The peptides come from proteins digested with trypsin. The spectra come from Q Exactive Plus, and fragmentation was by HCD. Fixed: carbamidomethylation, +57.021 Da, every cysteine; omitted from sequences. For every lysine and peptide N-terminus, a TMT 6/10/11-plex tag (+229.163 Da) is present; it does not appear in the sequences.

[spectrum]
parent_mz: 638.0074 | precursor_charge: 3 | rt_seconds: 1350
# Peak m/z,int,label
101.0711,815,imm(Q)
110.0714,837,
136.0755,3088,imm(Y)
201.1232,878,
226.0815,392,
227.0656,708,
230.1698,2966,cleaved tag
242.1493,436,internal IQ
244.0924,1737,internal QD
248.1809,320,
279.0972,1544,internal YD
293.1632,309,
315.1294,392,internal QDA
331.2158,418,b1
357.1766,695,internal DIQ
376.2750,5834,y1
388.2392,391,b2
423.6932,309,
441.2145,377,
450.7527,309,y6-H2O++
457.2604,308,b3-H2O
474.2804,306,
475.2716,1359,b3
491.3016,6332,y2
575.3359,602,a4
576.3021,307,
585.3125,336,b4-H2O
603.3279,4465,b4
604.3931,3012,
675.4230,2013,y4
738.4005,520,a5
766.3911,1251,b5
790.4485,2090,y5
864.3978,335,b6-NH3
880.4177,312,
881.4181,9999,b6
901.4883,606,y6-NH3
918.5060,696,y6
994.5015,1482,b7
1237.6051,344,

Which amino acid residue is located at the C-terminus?
Lysine [K].

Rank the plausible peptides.
TGSQYDIQDAIDK (secure)